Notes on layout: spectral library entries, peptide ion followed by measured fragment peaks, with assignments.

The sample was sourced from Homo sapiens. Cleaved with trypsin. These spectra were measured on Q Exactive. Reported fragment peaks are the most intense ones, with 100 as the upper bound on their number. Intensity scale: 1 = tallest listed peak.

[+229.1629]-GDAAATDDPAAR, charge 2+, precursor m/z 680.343
112.0869 = 0.07 (imm(R-NH3)) / 113.0707 = 0.02 / 114.0659 = 0.03 / 115.0866 = 0.07 (AA-CO internal) / 116.0706 = 0.07 / 141.1021 = 0.05 (PA-CO internal) / 143.0814 = 0.02 (AA internal) / 145.0606 = 0.05 / 155.0811 = 0.03 / 158.0924 = 0.11 (y1-NH3) /
169.0970 = 0.10 (PA internal) / 171.0760 = 0.04 / 172.1076 = 0.03 / 175.1188 = 0.61 (y1) / 176.1598 = 0.02 / 185.0920 = 0.02 / 186.1236 = 0.03 / 188.1593 = 0.05 / 199.1074 = 0.05 / 200.1024 = 0.04 /
215.1388 = 0.02 / 216.0976 = 0.04 / 217.0821 = 0.02 (TD internal) / 227.1022 = 0.02 / 229.1288 = 0.06 (y2-NH3) / 230.1700 = 0.25 (cleaved tag) / 233.1242 = 0.03 / 240.1340 = 0.05 (PAA internal) / 244.0928 = 0.02 / 244.1288 = 0.02 (AAT internal) /
246.1559 = 0.03 (y2) / 252.0975 = 0.02 / 255.1451 = 0.03 / 257.1608 = 0.03 / 259.1964 = 0.02 (a1) / 269.1239 = 0.03 / 270.1082 = 0.02 / 287.1347 = 0.03 / 287.1912 = 0.03 (b1) / 298.1764 = 0.03 /
300.1663 = 0.05 (y3-NH3) / 330.2337 = 0.05 / 344.2496 = 0.05 / 352.1983 = 0.02 / 354.2139 = 0.03 / 356.1931 = 0.04 / 369.2451 = 0.02 / 373.2201 = 0.03 / 376.2756 = 0.03 / 383.2036 = 0.03 /
384.1874 = 0.04 / 386.2708 = 0.02 / 396.2346 = 0.04 (y4-H2O) / 397.2187 = 0.12 (y4-NH3) / 401.2140 = 0.37 / 402.2179 = 0.39 (b2) / 414.2455 = 1.00 (y4) / 422.2301 = 0.02 / 443.2246 = 0.02 / 443.2769 = 0.07 /
445.2604 = 0.04 (a3) / 457.1027 = 0.03 / 460.2543 = 0.02 / 473.2558 = 0.11 (b3) / 473.3284 = 0.16 / 475.1116 = 0.02 / 480.2454 = 0.07 / 516.2405 = 0.04 / 516.2972 = 0.07 (a4) / 529.2717 = 0.06 (y5) /
544.2924 = 0.17 (b4) / 551.3149 = 0.03 / 587.3344 = 0.02 (a5) / 598.3158 = 0.05 / 615.3313 = 0.15 (b5) / 616.3470 = 0.04 / 669.4267 = 0.05 / 670.3866 = 0.10 / 671.8317 = 0.02 (precursor-NH3^2+) / 716.3753 = 0.02 (b6) /
727.4178 = 0.04 / 826.4296 = 0.04 / 831.4045 = 0.08 (b7) / 843.4504 = 0.05 / 844.4539 = 0.06 / 858.4693 = 0.05 / 874.4431 = 0.02 / 887.3302 = 0.03 / 928.4175 = 0.03 (b8-H2O) / 941.4581 = 0.04 /
942.4549 = 0.04 / 945.4989 = 0.07 / 946.4310 = 0.26 (b8) / 946.5201 = 0.02 / 958.4724 = 0.08 / 959.4792 = 0.10 / 1002.3919 = 0.02 / 1016.5386 = 0.06 / 1201.5282 = 0.07 / 1204.5404 = 0.03
Match probability: 90%

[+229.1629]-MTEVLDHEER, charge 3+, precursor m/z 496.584
110.0710 = 0.51 (imm(H)) / 112.0866 = 0.05 (imm(R-NH3)) / 113.0705 = 0.02 / 115.0860 = 0.05 / 116.0702 = 0.07 / 120.0806 = 0.07 / 133.0424 = 0.02 / 136.0751 = 0.05 / 146.0631 = 0.13 / 156.0762 = 0.03 /
158.0921 = 0.09 (y1-NH3) / 173.1489 = 0.03 / 174.0576 = 0.03 / 174.0755 = 0.02 / 175.1185 = 0.41 (y1) / 176.1589 = 0.03 / 183.1118 = 0.03 / 185.0549 = 0.05 / 185.1640 = 0.02 / 187.1436 = 0.03 /
190.0605 = 0.02 / 201.1224 = 0.06 (EV-CO internal) / 202.0702 = 0.03 / 213.0496 = 0.03 / 215.1382 = 0.04 / 225.0973 = 0.04 (DH-CO internal) / 227.1020 = 0.02 / 229.1176 = 0.03 (EV internal) / 229.1541 = 0.02 / 230.0651 = 0.04 /
230.1695 = 0.41 (cleaved tag) / 231.0965 = 0.05 (TE internal) / 235.0819 = 0.04 / 236.0654 = 0.02 / 239.1132 = 0.04 (HE-CO internal) / 241.0811 = 0.02 / 246.1644 = 0.03 / 248.1796 = 0.04 / 249.0977 = 0.04 (HE-H2O internal) / 253.0922 = 0.17 (DH internal) /
267.1078 = 0.09 (HE internal) / 269.1239 = 0.03 / 271.1756 = 0.02 / 273.2117 = 0.05 / 285.6342 = 0.12 (y4^2+) / 286.1503 = 0.03 (y2-H2O) / 287.1340 = 0.03 (y2-NH3) / 288.2020 = 0.03 / 304.1606 = 0.30 (y2) / 325.6296 = 0.04 /
333.2150 = 0.11 (a1) / 334.1425 = 0.02 (y5-H2O^2+) / 343.1480 = 0.05 (y5^2+) / 348.1653 = 0.02 / 358.2278 = 0.03 / 361.2094 = 0.24 (b1) / 364.1237 = 0.02 (DHE-H2O internal) / 366.1757 = 0.03 (LDH internal) / 372.2241 = 0.02 / 376.2743 = 0.17 /
378.1401 = 0.04 / 382.1352 = 0.07 (DHE internal) / 389.2478 = 0.05 / 398.1659 = 0.02 / 415.1933 = 0.03 (y3-H2O) / 416.1765 = 0.02 (y3-NH3) / 416.2324 = 0.03 / 418.2313 = 0.05 / 433.2027 = 0.19 (y3) / 434.2633 = 0.06 (a2) /
444.2467 = 0.09 (b2-H2O) / 458.2795 = 0.02 / 462.2570 = 0.31 (b2) / 471.3126 = 0.02 / 475.3429 = 0.03 / 488.3179 = 0.03 / 490.3177 = 0.05 / 519.2783 = 0.02 / 531.2599 = 0.07 / 547.2723 = 0.09 /
553.2355 = 0.05 (y4-NH3) / 563.3044 = 0.26 (a3) / 570.2615 = 0.40 (y4) / 573.2897 = 0.07 (b3-H2O) / 587.3215 = 0.02 / 589.3654 = 0.11 / 591.2990 = 1.00 (b3) / 644.3622 = 0.03 / 662.3729 = 0.09 (a4) / 667.2781 = 0.03 (y5-H2O) /
668.2634 = 0.03 (y5-NH3) / 685.2873 = 0.18 (y5) / 690.3666 = 0.23 (b4) / 704.3917 = 0.08 / 714.3970 = 0.03 / 759.3788 = 0.02 / 798.3709 = 0.07 (y6) / 818.4349 = 0.03 / 897.4396 = 0.03 (y7) / 918.4762 = 0.06 (b6)
Match probability: 99%

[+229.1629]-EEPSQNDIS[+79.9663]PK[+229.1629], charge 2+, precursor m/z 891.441
110.0711 = 0.08 / 112.0502 = 0.03 / 136.0614 = 0.08 / 141.1018 = 0.02 / 152.0562 = 0.10 / 153.0401 = 0.02 / 155.1255 = 0.03 / 157.0969 = 0.02 (PS-CO internal) / 158.1359 = 0.03 / 167.0814 = 0.05 (PS-H2O internal) /
173.1494 = 0.09 / 175.1187 = 0.04 / 176.1593 = 0.07 / 185.0918 = 0.02 (PS internal) / 186.1524 = 0.08 / 188.1591 = 0.05 / 195.0762 = 0.03 / 216.0977 = 0.03 (SQ internal) / 229.1671 = 0.04 / 230.1696 = 0.91 (cleaved tag) /
248.1805 = 0.04 / 295.1402 = 0.03 (PSQ-H2O internal) / 312.0491 = 0.02 / 313.1509 = 0.03 (PSQ internal) / 313.2438 = 0.04 / 331.2169 = 0.22 (a1) / 344.2500 = 0.03 / 345.1974 = 0.03 / 359.2118 = 0.47 (b1) / 376.2748 = 0.28 (y1) /
386.2606 = 0.02 / 427.1943 = 0.02 (PSQN internal) / 444.2660 = 0.02 / 455.3181 = 0.02 (y2-H2O) / 460.2591 = 0.30 (a2) / 472.3276 = 0.03 / 473.3274 = 1.00 (y2) / 488.2541 = 0.66 (b2) / 524.3380 = 0.02 / 525.1953 = 0.02 /
540.3342 = 0.02 / 542.2189 = 0.06 (PSQND internal) / 542.3493 = 0.11 (y3-H3PO4) / 560.3620 = 0.04 / 570.3430 = 0.17 / 585.3098 = 0.04 (b3) / 632.3078 = 0.02 / 640.8216 = 0.03 / 644.3482 = 0.05 (a4) / 654.3326 = 0.04 (b4-H2O) /
655.4319 = 0.30 (y4-H3PO4) / 672.3384 = 0.10 (b4) / 673.4484 = 0.03 / 689.3632 = 0.05 / 691.4368 = 0.04 / 735.4237 = 0.02 / 770.4578 = 0.08 (y5-H3PO4) / 772.4022 = 0.07 (a5) / 800.3965 = 0.10 (b5) / 821.3826 = 0.02 /
833.4434 = 0.08 / 842.4481 = 0.55 (precursor-H3PO4^2+) / 851.4528 = 0.20 / 855.4357 = 0.02 / 867.4771 = 0.03 / 884.4999 = 0.10 (y6-H3PO4) / 886.4503 = 0.02 (a6) / 896.4357 = 0.02 (b6-H2O) / 902.5139 = 0.02 / 914.4377 = 0.10 (b6) /
931.4716 = 0.03 / 957.4872 = 0.04 / 995.5436 = 0.02 / 1011.4518 = 0.05 (b7-H2O) / 1012.5604 = 0.02 (y7-H3PO4) / 1029.4648 = 0.51 (b7) / 1099.5984 = 0.04 (y8-H3PO4) / 1124.5659 = 0.06 / 1142.5519 = 0.07 (b8) / 1178.6384 = 0.02 /
1179.6285 = 0.02 / 1193.5671 = 0.03 / 1194.5526 = 0.02 / 1196.6451 = 0.17 (y9-H3PO4) / 1211.5709 = 0.15 (b9-H3PO4) / 1214.6586 = 0.03 / 1229.5902 = 0.03 / 1307.6809 = 0.02 / 1308.6332 = 0.03 (b10-H3PO4) / 1325.6844 = 0.03 (y10-H3PO4) /
1326.6409 = 0.02 / 1454.7394 = 0.03 / 1508.7529 = 0.03 / 1510.7733 = 0.02 / 1511.7631 = 0.04 / 1525.7748 = 0.04 / 1526.7625 = 0.10 / 1528.7805 = 0.05 / 1529.7703 = 0.13 / 1547.7854 = 0.03
Match probability: 99%